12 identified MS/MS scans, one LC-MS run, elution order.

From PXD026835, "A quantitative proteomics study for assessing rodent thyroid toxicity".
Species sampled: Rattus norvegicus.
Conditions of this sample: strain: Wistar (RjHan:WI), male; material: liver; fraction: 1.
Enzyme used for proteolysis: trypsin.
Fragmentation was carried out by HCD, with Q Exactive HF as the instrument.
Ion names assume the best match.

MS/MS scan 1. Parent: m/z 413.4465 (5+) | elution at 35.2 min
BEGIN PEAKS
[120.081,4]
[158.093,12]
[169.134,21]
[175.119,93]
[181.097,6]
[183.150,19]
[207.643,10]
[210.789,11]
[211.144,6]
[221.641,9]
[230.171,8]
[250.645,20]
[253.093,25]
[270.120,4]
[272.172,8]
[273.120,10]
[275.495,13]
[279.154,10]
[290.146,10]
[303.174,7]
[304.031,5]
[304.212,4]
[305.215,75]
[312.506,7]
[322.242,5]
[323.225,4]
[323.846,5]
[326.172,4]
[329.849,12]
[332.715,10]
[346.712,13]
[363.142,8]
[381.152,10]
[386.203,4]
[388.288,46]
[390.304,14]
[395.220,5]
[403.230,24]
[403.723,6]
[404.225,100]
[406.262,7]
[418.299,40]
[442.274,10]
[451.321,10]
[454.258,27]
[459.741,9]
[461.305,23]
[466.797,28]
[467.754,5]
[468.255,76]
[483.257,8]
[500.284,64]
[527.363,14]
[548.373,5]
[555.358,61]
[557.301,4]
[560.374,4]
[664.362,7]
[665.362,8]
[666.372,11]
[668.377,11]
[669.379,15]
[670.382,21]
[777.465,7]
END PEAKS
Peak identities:
y1 175.12
y2 290.15
y3 403.23
y4 500.28
y4²⁺ 250.65
y5²⁺ 466.80
b1 418.30
b2 555.36
b3²⁺ 346.71
b4²⁺ 404.23
b5²⁺ 468.26
b5³⁺ 312.51
y1-NH3 158.09
y2-NH3 273.12
y3-NH3 386.20
y4-NH3 483.26
b4-H2O²⁺ 395.22
b5-NH3²⁺ 459.74
a1 390.30
a2 527.36
int PL-CO 183.15
int PL 211.14
int HD 253.09
int PLD 326.17
int HDQ 381.15
tag ion 305.22
Proposed peptides: {"[TMTpro]-IHHDQPVK[TMTpro]PLDR": 0.99}

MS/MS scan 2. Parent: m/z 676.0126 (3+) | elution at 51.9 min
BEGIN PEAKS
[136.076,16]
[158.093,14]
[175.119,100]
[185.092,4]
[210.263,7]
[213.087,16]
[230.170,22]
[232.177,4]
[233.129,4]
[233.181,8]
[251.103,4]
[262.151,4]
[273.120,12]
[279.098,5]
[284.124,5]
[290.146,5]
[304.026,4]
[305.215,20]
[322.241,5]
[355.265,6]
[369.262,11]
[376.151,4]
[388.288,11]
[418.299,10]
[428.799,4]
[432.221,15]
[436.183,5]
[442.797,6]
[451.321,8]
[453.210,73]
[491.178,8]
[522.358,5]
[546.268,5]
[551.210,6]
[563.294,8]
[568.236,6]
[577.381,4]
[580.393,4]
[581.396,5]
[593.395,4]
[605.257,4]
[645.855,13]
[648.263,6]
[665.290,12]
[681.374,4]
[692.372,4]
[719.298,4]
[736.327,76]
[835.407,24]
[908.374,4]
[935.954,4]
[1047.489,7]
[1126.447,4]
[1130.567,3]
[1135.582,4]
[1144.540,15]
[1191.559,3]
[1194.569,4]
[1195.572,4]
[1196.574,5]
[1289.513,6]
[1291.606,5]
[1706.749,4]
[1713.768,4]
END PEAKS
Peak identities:
y1 175.12
y2 290.15
y3 453.21
y4 568.24
y5 665.29
y6 736.33
y8 908.37
y10 1126.45
y11 1289.51
b1²⁺ 369.26
b6²⁺ 645.86
b7²⁺ 681.37
y1-NH3 158.09
y2-NH3 273.12
y3-NH3 436.18
y4-NH3 551.21
y5-NH3 648.26
y6-NH3 719.30
int PD-CO 185.09
int PD 213.09
int YS 251.10
int DY 279.10
int DAP 284.12
int PDY 376.15
int PDYD 491.18
imm Y 136.08
tag ion 305.22
Proposed peptides: {"[TMTpro]-K[TMTpro]YSMGDAPDYDR": 0.99}

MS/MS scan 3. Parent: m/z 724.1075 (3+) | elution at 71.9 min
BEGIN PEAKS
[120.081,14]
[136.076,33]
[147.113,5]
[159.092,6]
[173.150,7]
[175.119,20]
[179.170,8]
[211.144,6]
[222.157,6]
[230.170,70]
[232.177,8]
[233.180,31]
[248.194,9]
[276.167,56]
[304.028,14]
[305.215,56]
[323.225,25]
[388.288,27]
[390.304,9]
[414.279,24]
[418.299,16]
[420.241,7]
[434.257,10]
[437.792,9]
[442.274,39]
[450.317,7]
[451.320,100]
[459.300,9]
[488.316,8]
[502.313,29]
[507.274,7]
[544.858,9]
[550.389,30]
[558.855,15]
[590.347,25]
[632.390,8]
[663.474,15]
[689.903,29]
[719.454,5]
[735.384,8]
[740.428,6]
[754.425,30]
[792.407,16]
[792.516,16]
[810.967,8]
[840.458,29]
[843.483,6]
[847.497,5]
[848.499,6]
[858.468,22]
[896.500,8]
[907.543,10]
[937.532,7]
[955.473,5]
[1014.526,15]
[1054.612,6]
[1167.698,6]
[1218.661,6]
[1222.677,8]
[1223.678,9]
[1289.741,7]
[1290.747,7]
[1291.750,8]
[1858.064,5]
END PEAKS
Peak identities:
y1 451.32
y2 550.39
y3 663.47
y4 792.52
y5 907.54
y6 1054.61
y7 1167.70
b1 442.27
b2²⁺ 437.79
b3²⁺ 502.31
b4²⁺ 558.86
b5²⁺ 632.39
b6²⁺ 689.90
b7²⁺ 754.43
b8²⁺ 810.97
a1 414.28
imm F 120.08
tag ion 305.22
Proposed peptides: {"[TMTpro]-HK[TMTpro]ELFDELVK[TMTpro]": 0.99}

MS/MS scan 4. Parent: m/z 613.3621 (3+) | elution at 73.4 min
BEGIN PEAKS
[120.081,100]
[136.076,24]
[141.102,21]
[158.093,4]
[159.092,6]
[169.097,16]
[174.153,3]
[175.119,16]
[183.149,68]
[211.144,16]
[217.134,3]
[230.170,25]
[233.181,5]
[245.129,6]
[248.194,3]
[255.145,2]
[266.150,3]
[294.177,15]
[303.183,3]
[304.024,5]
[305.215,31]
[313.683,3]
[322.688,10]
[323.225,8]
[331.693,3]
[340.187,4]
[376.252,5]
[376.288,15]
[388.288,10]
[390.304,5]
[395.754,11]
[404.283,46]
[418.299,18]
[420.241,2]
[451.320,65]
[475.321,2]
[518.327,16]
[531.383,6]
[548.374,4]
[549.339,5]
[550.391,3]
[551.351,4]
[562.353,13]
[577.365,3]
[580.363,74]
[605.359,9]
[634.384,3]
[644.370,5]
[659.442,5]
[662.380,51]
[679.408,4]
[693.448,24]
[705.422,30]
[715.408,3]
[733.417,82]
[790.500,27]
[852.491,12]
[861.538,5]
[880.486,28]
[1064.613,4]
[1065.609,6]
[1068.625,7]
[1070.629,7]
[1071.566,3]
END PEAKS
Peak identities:
y1 451.32
y2 580.36
y3 693.45
y4 790.50
y4²⁺ 395.75
y5 861.54
b1 404.28
b2 518.33
b3 605.36
b4 662.38
b5 733.42
b6 880.49
y2-H2O 562.35
b4-H2O 644.37
b5-H2O 715.41
a1 376.29
a3 577.37
a4 634.38
a5 705.42
a6 852.49
int PA-CO 141.10
int PA 169.10
int PI-CO 183.15
int PI 211.14
int FP-CO 217.13
int FP 245.13
int PAP 266.15
int PIE 340.19
imm F 120.08
tag ion 305.22
Proposed peptides: {"[TMTpro]-VNSGAFPAPIEK[TMTpro]": 0.99}

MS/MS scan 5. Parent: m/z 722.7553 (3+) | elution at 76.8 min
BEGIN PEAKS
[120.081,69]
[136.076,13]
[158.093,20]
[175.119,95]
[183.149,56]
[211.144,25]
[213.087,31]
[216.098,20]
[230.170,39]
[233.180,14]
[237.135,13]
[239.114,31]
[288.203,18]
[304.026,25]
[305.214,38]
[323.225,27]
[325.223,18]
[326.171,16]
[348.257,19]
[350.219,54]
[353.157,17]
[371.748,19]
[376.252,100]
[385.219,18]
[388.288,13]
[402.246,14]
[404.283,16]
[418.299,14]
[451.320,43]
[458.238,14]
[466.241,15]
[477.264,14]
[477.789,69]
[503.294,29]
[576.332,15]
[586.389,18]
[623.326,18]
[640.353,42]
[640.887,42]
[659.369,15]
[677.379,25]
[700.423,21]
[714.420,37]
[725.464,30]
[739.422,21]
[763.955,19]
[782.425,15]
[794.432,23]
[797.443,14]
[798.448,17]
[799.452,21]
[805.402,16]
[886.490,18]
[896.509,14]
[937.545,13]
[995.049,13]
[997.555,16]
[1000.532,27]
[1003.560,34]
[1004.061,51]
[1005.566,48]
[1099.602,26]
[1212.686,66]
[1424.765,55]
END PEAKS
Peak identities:
y1 175.12
y2 288.20
y3 402.25
y4 503.29
y5 640.35
y6 739.42
y7 886.49
y8 1000.53
y9 1099.60
y10 1212.69
y12 1424.77
b1 376.25
b3 586.39
b4²⁺ 371.75
b6²⁺ 477.79
b9²⁺ 640.89
b10²⁺ 714.42
b11²⁺ 763.96
y1-NH3 158.09
y3-NH3 385.22
y5-NH3 623.33
y13-NH3²⁺ 782.43
b4-NH3 725.46
b6-NH3 937.55
a1 348.26
int PI-CO 183.15
int PI 211.14
int PD 213.09
int TN 216.10
int VH 237.14
int HT 239.11
int PDI 326.17
int HTN 353.16
int HTNL 466.24
imm F 120.08
tag ion 305.21
Proposed peptides: {"[TMTpro]-APIRPDIVNFVHTNLR": 0.99}

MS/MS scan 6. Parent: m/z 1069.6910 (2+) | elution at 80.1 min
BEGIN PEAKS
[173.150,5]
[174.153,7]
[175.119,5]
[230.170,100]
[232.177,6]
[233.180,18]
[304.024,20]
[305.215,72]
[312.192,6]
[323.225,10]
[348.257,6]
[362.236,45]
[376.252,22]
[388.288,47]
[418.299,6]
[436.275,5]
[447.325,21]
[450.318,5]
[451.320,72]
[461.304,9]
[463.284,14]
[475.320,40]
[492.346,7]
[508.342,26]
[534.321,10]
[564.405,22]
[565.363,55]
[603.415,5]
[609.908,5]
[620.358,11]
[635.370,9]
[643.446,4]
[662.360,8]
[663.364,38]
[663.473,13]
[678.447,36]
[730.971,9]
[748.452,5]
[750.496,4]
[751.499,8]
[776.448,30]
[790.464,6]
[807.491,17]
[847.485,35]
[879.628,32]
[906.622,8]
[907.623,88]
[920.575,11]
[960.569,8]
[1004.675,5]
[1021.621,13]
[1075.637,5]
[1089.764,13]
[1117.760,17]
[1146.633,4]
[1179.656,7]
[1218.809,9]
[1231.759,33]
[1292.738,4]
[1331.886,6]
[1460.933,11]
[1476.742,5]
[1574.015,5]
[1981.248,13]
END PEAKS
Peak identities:
y1 451.32
y2 508.34
y3 565.36
y4 678.45
y5 807.49
y6 920.58
y7 1021.62
y9 1231.76
b1 362.24
b2 475.32
b3 907.62
b4 1004.68
b5 1117.76
b6 1218.81
b6²⁺ 609.91
b7 1331.89
b8 1460.93
b8²⁺ 730.97
b9 1574.02
y5-NH3 790.46
a2 447.33
a3 879.63
a5 1089.76
int PIT 312.19
int IK[TMTpro]P 643.45
tag ion 305.22
Proposed peptides: {"[TMTpro]-GIK[TMTpro]PITLELGGK[TMTpro]": 0.99}

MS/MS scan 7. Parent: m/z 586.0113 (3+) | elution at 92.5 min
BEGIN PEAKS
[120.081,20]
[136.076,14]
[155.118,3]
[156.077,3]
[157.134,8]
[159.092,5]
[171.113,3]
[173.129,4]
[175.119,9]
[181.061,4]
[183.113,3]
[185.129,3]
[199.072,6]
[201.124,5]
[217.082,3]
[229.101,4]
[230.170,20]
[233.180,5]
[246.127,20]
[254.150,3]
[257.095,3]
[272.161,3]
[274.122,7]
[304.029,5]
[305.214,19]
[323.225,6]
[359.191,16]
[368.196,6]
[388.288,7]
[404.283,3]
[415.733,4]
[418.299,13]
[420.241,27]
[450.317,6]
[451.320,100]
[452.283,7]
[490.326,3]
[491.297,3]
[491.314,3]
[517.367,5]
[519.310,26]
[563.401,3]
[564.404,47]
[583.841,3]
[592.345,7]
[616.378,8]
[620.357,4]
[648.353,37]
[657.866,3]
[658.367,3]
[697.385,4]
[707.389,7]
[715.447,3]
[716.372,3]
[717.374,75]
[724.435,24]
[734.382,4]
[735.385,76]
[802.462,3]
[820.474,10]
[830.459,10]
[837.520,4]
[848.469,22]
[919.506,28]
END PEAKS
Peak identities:
y1 451.32
y2 564.40
y3 724.44
y4 837.52
b1 420.24
b2 519.31
b3 648.35
b4 735.39
b5 848.47
b6 919.51
b4-H2O 717.37
b5-H2O 830.46
a2 491.31
a3 620.36
a4 707.39
a5 820.47
int LA-CO 157.13
int SL-CO 173.13
int SL-H2O 183.11
int LA 185.13
int ES-H2O 199.07
int SL 201.12
int ES 217.08
int LC[Carbamidomethyl]-CO 246.13
int SLA-H2O 254.15
int SLA 272.16
int LC[Carbamidomethyl] 274.12
tag ion 305.21
Proposed peptides: {"[TMTpro]-DVESLALC[Carbamidomethyl]LK[TMTpro]": 0.99}

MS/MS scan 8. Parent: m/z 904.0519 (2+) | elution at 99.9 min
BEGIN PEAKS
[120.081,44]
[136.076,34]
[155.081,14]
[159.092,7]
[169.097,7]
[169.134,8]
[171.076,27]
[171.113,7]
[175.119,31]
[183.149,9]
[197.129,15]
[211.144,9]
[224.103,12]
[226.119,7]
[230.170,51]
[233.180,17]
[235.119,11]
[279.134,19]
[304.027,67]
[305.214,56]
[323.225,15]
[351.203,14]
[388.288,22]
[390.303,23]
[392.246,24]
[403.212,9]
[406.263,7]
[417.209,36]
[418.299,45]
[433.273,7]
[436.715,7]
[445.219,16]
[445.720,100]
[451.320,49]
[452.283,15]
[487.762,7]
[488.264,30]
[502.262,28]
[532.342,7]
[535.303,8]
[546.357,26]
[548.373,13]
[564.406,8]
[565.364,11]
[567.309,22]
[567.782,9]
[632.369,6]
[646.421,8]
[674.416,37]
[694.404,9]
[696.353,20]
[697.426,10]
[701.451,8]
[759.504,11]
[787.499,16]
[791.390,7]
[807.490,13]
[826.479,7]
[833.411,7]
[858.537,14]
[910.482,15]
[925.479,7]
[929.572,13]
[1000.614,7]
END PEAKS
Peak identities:
y1 451.32
y2 565.36
y3 694.40
y4 807.49
b1 418.30
b2 546.36
b3 674.42
b4 787.50
b5 858.54
b6 929.57
b7 1000.61
a1 390.30
a3 646.42
a4 759.50
tag ion 305.21
Proposed peptides: {"[TMTpro]-LQQIAAALENK[TMTpro]": 0.99}

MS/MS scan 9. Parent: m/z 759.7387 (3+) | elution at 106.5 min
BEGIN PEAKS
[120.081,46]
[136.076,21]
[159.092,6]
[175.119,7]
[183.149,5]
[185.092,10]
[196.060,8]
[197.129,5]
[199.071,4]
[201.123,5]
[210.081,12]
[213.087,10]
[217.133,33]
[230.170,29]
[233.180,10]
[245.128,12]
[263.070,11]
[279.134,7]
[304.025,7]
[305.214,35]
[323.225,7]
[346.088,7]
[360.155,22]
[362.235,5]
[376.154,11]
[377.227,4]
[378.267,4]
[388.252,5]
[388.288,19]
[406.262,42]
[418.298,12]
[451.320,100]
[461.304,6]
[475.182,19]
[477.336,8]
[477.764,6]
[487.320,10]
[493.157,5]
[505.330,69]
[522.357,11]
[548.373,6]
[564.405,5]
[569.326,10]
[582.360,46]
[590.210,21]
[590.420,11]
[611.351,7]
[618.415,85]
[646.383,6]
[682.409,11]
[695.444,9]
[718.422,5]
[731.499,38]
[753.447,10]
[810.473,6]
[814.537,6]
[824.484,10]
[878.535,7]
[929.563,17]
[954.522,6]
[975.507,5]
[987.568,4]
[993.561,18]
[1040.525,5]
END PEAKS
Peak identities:
y1 451.32
y2 582.36
y3 695.44
y4 810.47
y6 1040.53
b1 406.26
b2 505.33
b3 618.42
b4 731.50
b5 878.54
b6 993.56
b2-H2O 487.32
b5-CH4SO 814.54
b6-CH4SO 929.56
a1 378.27
a2 477.34
a3 590.42
int DP-CO 185.09
int DP 213.09
int PF-CO 217.13
int PF 245.13
int M[Oxidation]D 263.07
int DDD 346.09
int DPF 360.16
int LM[Oxidation]D 376.15
int DPFD 475.18
int FDDD 493.16
int PFDDD 590.21
imm F 120.08
tag ion 305.21
Proposed peptides: {"[TMTpro]-TVILM[Oxidation]DPFDDDLMK[TMTpro]": 0.99}

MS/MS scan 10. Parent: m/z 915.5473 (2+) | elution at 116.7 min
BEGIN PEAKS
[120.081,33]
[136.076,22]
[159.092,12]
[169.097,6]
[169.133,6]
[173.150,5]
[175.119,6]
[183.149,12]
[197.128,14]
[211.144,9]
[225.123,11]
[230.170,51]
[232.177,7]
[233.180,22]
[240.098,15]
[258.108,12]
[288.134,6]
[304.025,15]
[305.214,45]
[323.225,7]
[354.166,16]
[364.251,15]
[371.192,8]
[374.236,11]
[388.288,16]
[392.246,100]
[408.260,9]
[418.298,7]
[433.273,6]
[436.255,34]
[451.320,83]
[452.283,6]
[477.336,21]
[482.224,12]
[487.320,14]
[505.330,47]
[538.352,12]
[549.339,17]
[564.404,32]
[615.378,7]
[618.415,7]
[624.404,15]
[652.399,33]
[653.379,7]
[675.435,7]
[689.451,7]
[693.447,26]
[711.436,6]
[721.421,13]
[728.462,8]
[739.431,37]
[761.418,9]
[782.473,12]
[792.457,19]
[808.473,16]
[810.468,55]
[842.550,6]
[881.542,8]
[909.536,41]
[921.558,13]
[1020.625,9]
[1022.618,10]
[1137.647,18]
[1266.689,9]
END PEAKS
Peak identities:
y1 451.32
y2 564.40
y3 693.45
y4 808.47
y5 921.56
y6 1020.63
b1 392.25
b2 505.33
b3 652.40
b4 739.43
b5 810.47
b6 909.54
b7 1022.62
b8 1137.65
b9 1266.69
y3-H2O 675.44
b2-H2O 487.32
b4-H2O 721.42
b5-H2O 792.46
a1 364.25
a2 477.34
a3 624.40
a4 711.44
a5 782.47
a6 881.54
imm F 120.08
tag ion 305.21
Proposed peptides: {"[TMTpro]-SIFSAVLDELK[TMTpro]": 0.99}

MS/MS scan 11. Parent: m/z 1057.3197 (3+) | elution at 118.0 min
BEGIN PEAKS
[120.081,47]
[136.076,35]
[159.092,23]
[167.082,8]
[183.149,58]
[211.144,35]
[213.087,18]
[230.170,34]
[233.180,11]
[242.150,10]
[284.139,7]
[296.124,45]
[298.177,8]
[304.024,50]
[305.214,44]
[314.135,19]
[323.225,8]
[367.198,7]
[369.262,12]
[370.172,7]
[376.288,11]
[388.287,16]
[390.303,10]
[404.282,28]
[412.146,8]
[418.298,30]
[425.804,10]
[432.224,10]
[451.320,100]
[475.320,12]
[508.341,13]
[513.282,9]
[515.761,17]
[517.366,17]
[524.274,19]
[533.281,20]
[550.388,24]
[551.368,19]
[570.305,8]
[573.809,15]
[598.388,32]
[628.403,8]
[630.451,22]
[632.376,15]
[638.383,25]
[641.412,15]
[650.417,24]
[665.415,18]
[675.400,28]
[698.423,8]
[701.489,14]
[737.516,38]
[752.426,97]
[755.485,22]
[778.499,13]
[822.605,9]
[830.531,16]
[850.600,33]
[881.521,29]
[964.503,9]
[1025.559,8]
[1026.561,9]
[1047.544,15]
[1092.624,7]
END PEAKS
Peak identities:
y1 451.32
y2 550.39
y3 665.42
y4 778.50
b1 737.52
b1²⁺ 369.26
b2 850.60
b2²⁺ 425.80
b5²⁺ 551.37
b7²⁺ 650.42
b9²⁺ 755.49
b7-H2O²⁺ 641.41
a2 822.61
int IGNF 432.22
imm F 120.08
tag ion 305.21
Proposed peptides: {"[TMTpro]-K[TMTpro]LPPGPTPLPIIGNFLQIDVK[TMTpro]": 0.90}

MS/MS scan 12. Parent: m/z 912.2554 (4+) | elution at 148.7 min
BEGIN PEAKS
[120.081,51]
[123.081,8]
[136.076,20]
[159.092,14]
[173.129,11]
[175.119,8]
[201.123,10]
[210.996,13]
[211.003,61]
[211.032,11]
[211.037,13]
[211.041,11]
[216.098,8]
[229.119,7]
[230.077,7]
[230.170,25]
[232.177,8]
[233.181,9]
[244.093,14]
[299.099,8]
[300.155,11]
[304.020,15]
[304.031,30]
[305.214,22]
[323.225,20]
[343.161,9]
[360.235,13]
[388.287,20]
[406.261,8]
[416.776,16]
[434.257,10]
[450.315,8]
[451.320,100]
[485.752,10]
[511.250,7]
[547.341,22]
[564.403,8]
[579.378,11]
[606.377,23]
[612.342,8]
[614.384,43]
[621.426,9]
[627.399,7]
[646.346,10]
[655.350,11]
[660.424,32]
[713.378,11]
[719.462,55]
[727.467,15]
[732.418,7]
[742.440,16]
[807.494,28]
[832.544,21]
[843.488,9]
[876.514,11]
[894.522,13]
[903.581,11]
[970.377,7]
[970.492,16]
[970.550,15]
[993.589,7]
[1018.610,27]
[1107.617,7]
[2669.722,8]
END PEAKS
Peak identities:
y1 451.32
y2 579.38
y3 742.44
b1 434.26
b2 547.34
b3 660.42
b4 807.49
b5 894.52
b6 993.59
a1 406.26
imm F 120.08
imm Y 136.08
tag ion 305.21
Proposed peptides: {"[TMTpro]-ELLFSVDNSISQSIGGVILFHETLYQK[TMTpro]": 0.90}